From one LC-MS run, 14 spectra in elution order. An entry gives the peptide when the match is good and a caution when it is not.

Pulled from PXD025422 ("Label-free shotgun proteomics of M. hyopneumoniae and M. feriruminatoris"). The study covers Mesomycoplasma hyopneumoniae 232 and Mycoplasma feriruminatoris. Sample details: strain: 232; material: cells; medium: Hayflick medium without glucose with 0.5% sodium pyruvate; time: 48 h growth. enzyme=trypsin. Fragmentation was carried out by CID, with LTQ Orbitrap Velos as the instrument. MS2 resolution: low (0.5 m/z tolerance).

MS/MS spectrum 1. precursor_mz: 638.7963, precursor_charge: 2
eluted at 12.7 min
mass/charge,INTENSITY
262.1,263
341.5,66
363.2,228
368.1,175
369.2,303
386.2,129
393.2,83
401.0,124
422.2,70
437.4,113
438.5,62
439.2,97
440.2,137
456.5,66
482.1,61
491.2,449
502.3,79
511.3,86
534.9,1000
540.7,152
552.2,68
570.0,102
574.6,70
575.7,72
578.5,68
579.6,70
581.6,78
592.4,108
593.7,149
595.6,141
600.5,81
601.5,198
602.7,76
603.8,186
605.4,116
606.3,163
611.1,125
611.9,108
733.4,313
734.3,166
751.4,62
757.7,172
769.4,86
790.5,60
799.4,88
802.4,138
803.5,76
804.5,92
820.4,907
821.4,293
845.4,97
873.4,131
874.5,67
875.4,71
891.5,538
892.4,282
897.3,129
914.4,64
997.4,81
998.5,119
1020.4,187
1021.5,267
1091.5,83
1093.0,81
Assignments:
- 262.1: y2
- 363.2: y3
- 491.2: y4
- 733.4: y6
- 820.4: y7
- 891.5: y8
- 1020.4: y9
- 1091.5: y10
- 386.2: b4
- 914.4: b9
- 873.4: y8-18
- 368.1: b4-18
- 369.2: b4-17
- 439.2: b5-18
- 440.2: b5-17
- 769.4: b8-17
- 897.3: b9-17
- 997.4: b10-18
- 734.3: y6+i
- 821.4: y7+i
- 874.5: y8-18+i
- 892.4: y8+i
Assignment: QGAEASNQQTSR - 99%
Modifications: none
Error: -1.8 ppm
Source protein: P146 adhesin like-protein, p97 paralog (p146, Q5ZZM3)
Residues: 1276-1287
Cleavage: one end was not made by the enzyme

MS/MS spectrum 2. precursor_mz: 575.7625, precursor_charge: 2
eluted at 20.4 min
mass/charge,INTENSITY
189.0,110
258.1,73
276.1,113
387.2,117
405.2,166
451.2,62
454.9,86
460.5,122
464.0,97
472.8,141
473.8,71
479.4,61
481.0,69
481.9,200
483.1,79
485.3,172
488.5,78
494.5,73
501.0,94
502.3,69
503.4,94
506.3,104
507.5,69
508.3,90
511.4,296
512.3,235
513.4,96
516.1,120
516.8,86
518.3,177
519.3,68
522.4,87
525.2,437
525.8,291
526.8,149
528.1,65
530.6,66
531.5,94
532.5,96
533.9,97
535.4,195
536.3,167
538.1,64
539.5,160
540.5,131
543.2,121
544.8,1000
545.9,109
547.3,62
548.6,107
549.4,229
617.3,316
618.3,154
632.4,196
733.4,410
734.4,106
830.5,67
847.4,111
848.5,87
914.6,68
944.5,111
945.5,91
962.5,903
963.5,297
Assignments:
- 405.2: y3
- 518.3: y4
- 632.4: y5
- 733.4: y6
- 847.4: y7
- 962.5: y8
- 481.9: y8^2
- 525.2: y9^2
- 189.0: b2
- 519.3: b5
- 258.1: y2-18
- 387.2: y3-18
- 830.5: y7-17
- 502.3: b5-17
- 276.1: y2 or a3
- 734.4: y6+i
- 963.5: y8+i
Assignment: TSN(+0.98)NTNLEEK - 60%; alternatively TSNN(+0.98)TNLEEK - 35%
The site of the modification is ambiguous.
Source protein: Uncharacterized protein (mhp263, Q601D9)
Residues: 231-240

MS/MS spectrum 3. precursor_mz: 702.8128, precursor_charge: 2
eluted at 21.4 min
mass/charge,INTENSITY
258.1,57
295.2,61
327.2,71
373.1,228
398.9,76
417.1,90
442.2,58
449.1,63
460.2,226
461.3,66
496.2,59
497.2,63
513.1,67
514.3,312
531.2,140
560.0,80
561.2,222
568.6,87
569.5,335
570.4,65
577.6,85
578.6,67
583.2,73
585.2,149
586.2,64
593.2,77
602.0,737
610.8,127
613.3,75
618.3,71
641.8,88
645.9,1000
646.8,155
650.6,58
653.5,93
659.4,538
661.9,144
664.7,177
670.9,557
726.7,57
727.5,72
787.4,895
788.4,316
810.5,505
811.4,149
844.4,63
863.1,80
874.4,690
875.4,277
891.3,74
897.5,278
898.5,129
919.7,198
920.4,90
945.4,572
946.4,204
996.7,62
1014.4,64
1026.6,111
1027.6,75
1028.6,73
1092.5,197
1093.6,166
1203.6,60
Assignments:
- 373.1: y3
- 561.2: y5
- 787.4: y7
- 874.4: y8
- 1092.5: y10
- 610.8: y11^2
- 659.4: y12^2
- 531.2: b5
- 618.3: b6
- 844.4: b8
- 258.1: y2-18
- 1203.6: y11-17
- 602.0: y11-18^2
- 295.2: b3-18
- 513.1: b5-18
- 514.3: b5-17
- 1014.4: b10-18
- 460.2: y4 or b4
- 945.4: y9 or b9
- 788.4: y7+i
- 875.4: y8+i
- 1093.6: y10+i
Assignment: SPQM(+15.99)ASPETSPEK - 90%
Modifications: oxidation on M4
Error: -9.1 ppm
Source protein: PB1 domain-containing protein (mhp683, Q5ZZM4)
Residues: 890-902
Cleavage: one end was not made by the enzyme

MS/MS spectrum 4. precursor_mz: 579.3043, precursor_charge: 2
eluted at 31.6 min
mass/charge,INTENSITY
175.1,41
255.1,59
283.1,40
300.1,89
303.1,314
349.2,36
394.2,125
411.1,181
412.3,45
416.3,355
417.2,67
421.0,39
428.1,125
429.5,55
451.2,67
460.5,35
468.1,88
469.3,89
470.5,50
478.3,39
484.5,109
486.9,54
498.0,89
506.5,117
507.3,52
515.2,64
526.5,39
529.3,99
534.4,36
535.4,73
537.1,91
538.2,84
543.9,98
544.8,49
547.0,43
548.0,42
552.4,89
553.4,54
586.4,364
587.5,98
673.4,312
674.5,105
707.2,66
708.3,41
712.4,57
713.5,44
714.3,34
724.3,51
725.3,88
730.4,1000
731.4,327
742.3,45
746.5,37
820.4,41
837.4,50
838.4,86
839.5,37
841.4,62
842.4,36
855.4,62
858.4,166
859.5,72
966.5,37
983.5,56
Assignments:
- 175.1: y1
- 303.1: y2
- 416.3: y3
- 529.3: y4
- 586.4: y5
- 673.4: y6
- 730.4: y7
- 858.4: y8
- 515.2: y10^2
- 543.9: y11^2
- 300.1: b4
- 428.1: b5
- 742.3: b9
- 855.4: b10
- 983.5: b11
- 712.4: y7-18
- 841.4: y8-17
- 506.5: y10-18^2
- 283.1: b4-17
- 411.1: b5-17
- 468.1: b6-17
- 724.3: b9-18
- 725.3: b9-17
- 837.4: b10-18
- 838.4: b10-17
- 966.5: b11-17
- 412.3: b5-17+i
- 417.2: y3+i
- 587.5: y5+i
- 674.5: y6+i
- 731.4: y7+i
- 839.5: b10-17+i
- 842.4: y8-17+i
- 859.5: y8+i
Assignment: AGGNQGSGLIQR - 99%
Modifications: none
Error: -0.7 ppm
Source protein: Uncharacterized protein (mhp493, Q600G2)
Residues: 1385-1396
Cleavage: one end was not made by the enzyme

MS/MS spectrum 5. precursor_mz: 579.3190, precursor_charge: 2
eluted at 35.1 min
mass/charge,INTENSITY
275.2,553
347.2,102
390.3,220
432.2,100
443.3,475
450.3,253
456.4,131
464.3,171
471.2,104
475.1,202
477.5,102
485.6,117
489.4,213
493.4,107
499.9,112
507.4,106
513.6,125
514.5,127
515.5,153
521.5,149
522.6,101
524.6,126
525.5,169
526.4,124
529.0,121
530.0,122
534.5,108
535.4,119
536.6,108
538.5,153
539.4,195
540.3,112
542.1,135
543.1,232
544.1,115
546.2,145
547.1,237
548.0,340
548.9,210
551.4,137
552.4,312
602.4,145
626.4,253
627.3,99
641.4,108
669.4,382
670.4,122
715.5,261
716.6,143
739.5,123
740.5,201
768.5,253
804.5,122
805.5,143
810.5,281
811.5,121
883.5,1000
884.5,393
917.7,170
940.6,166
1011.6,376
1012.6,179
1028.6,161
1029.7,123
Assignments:
- 275.2: y3
- 390.3: y4
- 489.4: y5
- 602.4: y6
- 715.5: y7
- 443.3: b4
- 669.4: b6
- 768.5: b7
- 883.5: b8
- 940.6: b9
- 1011.6: b10
- 670.4: b6+i
- 716.6: y7+i
- 884.5: b8+i
- 1012.6: b10+i
Assignment: GRNDLIVN(+0.98)GAK - 99%
Modifications: deamidation on N8
Error: +2.9 ppm
Source protein: lipoate--protein ligase (FEF30_01705, A0ABD4SXF0)
Residues: 121-131

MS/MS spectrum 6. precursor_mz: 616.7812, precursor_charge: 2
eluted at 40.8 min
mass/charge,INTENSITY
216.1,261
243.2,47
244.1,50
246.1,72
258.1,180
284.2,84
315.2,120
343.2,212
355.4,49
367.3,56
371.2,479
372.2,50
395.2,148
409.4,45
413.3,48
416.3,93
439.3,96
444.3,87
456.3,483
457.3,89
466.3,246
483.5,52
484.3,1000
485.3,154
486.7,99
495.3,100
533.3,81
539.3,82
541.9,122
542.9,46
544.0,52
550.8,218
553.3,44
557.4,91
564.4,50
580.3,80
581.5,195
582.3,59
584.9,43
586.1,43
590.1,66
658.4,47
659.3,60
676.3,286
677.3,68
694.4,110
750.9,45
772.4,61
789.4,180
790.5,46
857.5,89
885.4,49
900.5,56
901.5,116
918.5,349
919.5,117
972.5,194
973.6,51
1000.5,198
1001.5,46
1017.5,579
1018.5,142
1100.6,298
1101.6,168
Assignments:
- 539.3: y4
- 676.3: y5
- 789.4: y6
- 395.2: y6^2
- 918.5: y7
- 1017.5: y8
- 216.1: b2
- 315.2: b3
- 444.3: b4
- 557.4: b5
- 694.4: b6
- 857.5: b7
- 972.5: b8
- 1100.6: b9
- 550.8: b9^2
- 243.2: y2-18
- 244.1: y2-17
- 658.4: y5-18
- 659.3: y5-17
- 772.4: y6-17
- 900.5: y7-18
- 416.3: a4
- 790.5: y6+i
- 919.5: y7+i
- 973.6: b8+i
- 1018.5: y8+i
- 1101.6: b9+i
Assignment: SQVEIHYDQN - 99%
Modifications: none
Error: +0.7 ppm
Source protein: Methionine adenosyltransferase (metK, Q600K5)
Residues: 160-169
Cleavage: one end was not made by the enzyme

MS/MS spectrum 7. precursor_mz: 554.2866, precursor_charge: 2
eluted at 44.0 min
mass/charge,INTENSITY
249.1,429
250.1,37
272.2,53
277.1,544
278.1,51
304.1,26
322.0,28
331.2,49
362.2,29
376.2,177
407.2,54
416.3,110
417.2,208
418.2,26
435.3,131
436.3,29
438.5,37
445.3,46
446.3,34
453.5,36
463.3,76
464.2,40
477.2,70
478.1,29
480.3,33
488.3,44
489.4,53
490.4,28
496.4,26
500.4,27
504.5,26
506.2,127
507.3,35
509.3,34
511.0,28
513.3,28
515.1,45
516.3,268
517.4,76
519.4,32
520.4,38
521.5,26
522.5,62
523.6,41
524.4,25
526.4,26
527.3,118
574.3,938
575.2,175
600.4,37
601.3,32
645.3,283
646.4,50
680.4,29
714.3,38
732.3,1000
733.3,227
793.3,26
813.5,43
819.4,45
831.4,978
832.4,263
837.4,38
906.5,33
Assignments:
- 362.2: y4
- 477.2: y5
- 574.3: y6
- 645.3: y7
- 732.3: y8
- 831.4: y9
- 416.3: y9^2
- 277.1: b2
- 376.2: b3
- 463.3: b4
- 714.3: y8-18
- 516.3: b5-18
- 249.1: a2
- 435.3: a4
- 506.2: a5
- 478.1: y5+i
- 517.4: b5-18+i
- 575.2: y6+i
- 646.4: y7+i
- 733.3: y8+i
- 832.4: y9+i
Assignment: YLVSAPN(+0.98)GTGK - 98%
Modifications: deamidation on N7
Error: -1.9 ppm

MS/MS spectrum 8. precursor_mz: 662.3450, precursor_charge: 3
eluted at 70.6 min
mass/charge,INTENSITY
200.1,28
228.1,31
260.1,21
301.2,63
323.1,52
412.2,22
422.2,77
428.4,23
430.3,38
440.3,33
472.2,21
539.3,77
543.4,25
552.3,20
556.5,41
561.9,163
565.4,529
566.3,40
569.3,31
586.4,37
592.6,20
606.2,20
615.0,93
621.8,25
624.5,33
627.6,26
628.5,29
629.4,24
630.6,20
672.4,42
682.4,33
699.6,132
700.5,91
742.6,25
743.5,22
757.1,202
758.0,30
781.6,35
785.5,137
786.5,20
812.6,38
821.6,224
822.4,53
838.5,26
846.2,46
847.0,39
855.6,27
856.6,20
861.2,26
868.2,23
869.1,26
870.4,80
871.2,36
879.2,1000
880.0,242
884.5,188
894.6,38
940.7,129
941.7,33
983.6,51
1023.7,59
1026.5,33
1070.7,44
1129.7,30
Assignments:
- 1129.7: y9
- 565.4: y9^2
- 615.0: y10^2
- 757.1: y13^2
- 879.2: y15^2
- 228.1: b2
- 472.2: b4
- 855.6: b8
- 428.4: b8^2
- 682.4: b6-17
- 200.1: a2
- 699.6: y12^2 or b6
- 821.6: y14^2 or y6
- 870.4: y15-18^2 or y15-17^2
Assignment: NLDENIGVPNPRFEEIK isolated at M+1 - 99%
Modifications: none
Source protein: P146 adhesin like-protein, p97 paralog (p146, Q5ZZM3)
Residues: 724-740

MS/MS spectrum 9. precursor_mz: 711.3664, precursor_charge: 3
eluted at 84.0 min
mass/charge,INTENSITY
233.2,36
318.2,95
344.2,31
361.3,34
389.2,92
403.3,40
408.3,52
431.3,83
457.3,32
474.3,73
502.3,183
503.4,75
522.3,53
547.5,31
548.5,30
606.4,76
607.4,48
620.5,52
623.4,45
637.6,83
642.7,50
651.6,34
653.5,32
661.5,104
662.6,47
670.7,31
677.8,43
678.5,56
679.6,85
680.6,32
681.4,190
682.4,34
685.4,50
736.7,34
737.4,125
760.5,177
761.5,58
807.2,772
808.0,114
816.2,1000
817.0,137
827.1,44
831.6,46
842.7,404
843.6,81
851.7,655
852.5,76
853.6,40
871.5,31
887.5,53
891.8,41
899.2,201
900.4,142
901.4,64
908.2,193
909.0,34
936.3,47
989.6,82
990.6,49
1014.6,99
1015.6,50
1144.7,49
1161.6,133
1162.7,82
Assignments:
- 547.5: y5
- 661.5: y6
- 760.5: y7
- 831.6: y8
- 989.6: y10
- 816.2: y17^2
- 851.7: y18^2
- 908.2: y19^2
- 318.2: b3
- 431.3: b4
- 502.3: b5
- 807.2: y17-18^2
- 842.7: y18-18^2
- 899.2: y19-18^2
- 403.3: a4
- 503.4: b5+i
- 662.6: y6+i
- 761.5: y7+i
- 990.6: y10+i
Assignment: GFIIAPEN(+0.98)GSGVGTAVNTIADK - 50%; alternatively something unlisted - 50%

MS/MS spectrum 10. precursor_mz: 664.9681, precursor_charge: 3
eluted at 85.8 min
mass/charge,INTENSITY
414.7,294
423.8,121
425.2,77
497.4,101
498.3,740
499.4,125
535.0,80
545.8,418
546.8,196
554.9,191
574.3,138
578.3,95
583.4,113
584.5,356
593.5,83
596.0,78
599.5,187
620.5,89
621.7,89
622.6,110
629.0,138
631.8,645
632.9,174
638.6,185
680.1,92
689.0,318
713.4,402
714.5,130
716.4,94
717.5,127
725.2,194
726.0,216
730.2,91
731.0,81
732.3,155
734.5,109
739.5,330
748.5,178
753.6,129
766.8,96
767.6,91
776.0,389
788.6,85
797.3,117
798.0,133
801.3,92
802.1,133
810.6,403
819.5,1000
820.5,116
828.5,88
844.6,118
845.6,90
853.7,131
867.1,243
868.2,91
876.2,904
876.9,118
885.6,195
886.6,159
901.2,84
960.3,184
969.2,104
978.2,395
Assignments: nothing assigned
Assignment: unidentified

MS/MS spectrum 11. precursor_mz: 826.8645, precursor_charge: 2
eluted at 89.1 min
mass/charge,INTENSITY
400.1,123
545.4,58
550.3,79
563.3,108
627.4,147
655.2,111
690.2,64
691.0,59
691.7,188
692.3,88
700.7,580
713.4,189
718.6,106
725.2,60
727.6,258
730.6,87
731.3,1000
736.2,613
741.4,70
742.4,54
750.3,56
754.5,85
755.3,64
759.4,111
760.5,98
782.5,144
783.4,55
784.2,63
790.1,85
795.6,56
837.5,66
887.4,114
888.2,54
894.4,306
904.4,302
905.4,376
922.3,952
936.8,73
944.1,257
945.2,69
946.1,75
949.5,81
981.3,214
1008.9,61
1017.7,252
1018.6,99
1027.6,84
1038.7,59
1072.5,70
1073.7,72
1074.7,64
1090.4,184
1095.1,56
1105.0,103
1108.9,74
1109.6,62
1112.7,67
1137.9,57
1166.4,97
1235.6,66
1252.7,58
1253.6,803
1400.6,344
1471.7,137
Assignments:
- 563.3: y4
- 731.3: y6
- 894.4: y7
- 981.3: y8
- 1109.6: y9
- 1166.4: y10
- 1253.6: y11
- 759.4: b8
- 922.3: b9
- 1090.4: b11
- 1400.6: b13
- 1471.7: b14
- 545.4: y4-18
- 713.4: y6-18
- 655.2: b7-17
- 741.4: b8-18
- 904.4: b9-18
- 905.4: b9-17
- 1072.5: b11-18
- 400.1: y3 or b4
Assignment: DGNLSGQSYPAYFAY - 99%
Modifications: none
Error: -0.6 ppm
Source protein: Surface lipoprotein (p65, Q5ZZN0)
Residues: 68-82
Cleavage: one end was not made by the enzyme

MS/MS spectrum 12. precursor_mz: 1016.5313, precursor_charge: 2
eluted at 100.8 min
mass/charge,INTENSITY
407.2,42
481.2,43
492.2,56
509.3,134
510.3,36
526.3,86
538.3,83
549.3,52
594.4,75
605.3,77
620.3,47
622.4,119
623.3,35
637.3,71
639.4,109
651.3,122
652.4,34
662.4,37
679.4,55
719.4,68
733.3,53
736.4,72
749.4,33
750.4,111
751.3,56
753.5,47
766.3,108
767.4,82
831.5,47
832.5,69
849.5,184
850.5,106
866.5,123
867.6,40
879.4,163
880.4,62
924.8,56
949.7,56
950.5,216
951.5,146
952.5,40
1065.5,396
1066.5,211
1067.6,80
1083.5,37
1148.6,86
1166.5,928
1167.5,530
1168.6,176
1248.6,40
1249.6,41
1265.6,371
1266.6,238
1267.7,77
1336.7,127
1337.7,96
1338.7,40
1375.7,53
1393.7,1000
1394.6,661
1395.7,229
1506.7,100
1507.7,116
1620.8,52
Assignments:
- 407.2: y3
- 538.3: y4
- 651.3: y5
- 766.3: y6
- 879.4: y7
- 950.5: y8
- 1065.5: y9
- 1166.5: y10
- 1265.6: y11
- 1336.7: y12
- 1393.7: y13
- 1506.7: y14
- 1620.8: y15
- 526.3: b5
- 639.4: b6
- 767.4: b8
- 866.5: b9
- 1148.6: y10-18
- 1375.7: y13-18
- 509.3: b5-17
- 622.4: b6-17
- 679.4: b7-17
- 749.4: b8-18
- 750.4: b8-17
- 849.5: b9-17
- 1249.6: b13-17
- 510.3: b5-17+i
- 623.3: b6-17+i
- 652.4: y5+i
- 751.3: b8-17+i
- 850.5: b9-17+i
- 867.6: b9+i
- 880.4: y7+i
- 951.5: y8+i
- 1066.5: y9+i
- 1167.5: y10+i
- 1337.7: y12+i
- 1394.6: y13+i
- 1507.7: y14+i
Assignment: IALNNIGAVTN(+0.98)ALDLMMEK - 95%
Modifications: deamidation on N11
Error: +4.9 ppm
Source protein: Pyruvate dehydrogenase (Lipoamide) e1-beta chain (pdhB, Q601D8)
Residues: 7-25

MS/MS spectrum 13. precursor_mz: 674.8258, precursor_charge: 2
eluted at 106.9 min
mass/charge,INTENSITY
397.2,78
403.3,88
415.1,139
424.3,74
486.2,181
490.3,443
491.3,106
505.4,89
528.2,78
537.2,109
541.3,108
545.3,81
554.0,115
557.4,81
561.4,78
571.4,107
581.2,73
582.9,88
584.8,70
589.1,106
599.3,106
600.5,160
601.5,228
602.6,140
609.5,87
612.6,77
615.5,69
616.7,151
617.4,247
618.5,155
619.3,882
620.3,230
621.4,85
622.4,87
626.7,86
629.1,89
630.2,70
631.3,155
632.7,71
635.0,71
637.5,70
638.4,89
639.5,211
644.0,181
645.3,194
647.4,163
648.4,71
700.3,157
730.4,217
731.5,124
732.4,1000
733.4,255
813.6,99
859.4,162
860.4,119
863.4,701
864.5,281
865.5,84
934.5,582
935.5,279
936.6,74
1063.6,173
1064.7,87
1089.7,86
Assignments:
- 403.3: y3
- 490.3: y4
- 619.3: y5
- 732.4: y6
- 863.4: y7
- 934.5: y8
- 1063.6: y9
- 415.1: b4
- 486.2: b5
- 730.4: b7
- 859.4: b8
- 397.2: b4-18
- 599.3: b6-18
- 617.4: b6 or y11^2
- 491.3: y4+i
- 620.3: y5+i
- 731.5: b7+i
- 733.4: y6+i
- 864.5: y7+i
- 935.5: y8+i
- 1064.7: y9+i
Assignment: N(+0.98)GLEAMIESIDR - 98%
Modifications: deamidation on N1
Error: +2.2 ppm
Source protein: DUF2779 domain-containing protein (mhp423, Q600N2)
Residues: 558-569

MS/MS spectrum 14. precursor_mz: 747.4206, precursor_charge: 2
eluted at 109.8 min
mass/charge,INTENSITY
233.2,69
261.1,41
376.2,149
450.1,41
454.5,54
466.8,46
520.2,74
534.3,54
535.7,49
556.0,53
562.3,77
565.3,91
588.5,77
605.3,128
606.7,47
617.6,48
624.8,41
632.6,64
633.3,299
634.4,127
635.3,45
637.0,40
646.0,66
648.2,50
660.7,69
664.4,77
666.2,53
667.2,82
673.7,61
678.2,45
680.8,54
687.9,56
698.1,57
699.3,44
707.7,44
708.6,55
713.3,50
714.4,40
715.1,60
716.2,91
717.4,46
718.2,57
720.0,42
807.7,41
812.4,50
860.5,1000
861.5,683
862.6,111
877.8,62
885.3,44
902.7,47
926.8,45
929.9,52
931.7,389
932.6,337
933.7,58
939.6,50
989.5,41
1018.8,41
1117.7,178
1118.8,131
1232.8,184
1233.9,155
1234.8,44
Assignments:
- 565.3: y5
- 664.4: y6
- 860.5: y8
- 931.7: y9
- 1117.7: y10
- 1232.8: y11
- 261.1: b2
- 376.2: b3
- 562.3: b4
- 633.3: b5
- 233.2: a2
- 534.3: a4
- 605.3: a5
- 634.4: b5+i
- 861.5: y8+i
- 1118.8: y10+i
- 1233.9: y11+i
Assignment: FLDWAPVVFISAK isolated at M+1 - 90%
Modifications: none
Source protein: GTPase Der (der, Q601X6)
Residues: 314-326